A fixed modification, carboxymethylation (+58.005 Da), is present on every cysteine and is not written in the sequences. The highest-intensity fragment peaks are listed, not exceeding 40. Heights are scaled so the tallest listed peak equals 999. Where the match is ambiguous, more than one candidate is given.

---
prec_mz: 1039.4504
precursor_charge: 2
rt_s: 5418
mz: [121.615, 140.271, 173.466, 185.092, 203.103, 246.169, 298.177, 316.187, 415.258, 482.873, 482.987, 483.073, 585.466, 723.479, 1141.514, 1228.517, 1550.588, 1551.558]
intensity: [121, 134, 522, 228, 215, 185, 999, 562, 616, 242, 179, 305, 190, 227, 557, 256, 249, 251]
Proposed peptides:
1) TTIVICCSPSSYNESETK (prob. 0.90)
Modifications: only the fixed ones
Calculated mass: 2076.8868 Da
Mass error: -0.2 ppm
Matched intensity: 61%
Bonds covered: 6 of 17
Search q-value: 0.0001
Residues whose order the peaks leave open: P9-K18
Identified fragments: 1141.514 y10, 1228.517 y11, 1550.588 y13, 203.103 b2, 316.187 b3, 415.258 b4, 185.092 b2-H2O, 298.177 b3-H2O

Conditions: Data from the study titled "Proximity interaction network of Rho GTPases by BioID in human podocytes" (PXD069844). Sample organism: Homo sapiens. Sample conditions: material: immortalized podocytes, streptavidin pulldown; treatment: BioID bait Rac1; genotype: nucleotide-free mutant. The proteins underwent trypsin digestion. The instrument in this experiment was Orbitrap Fusion.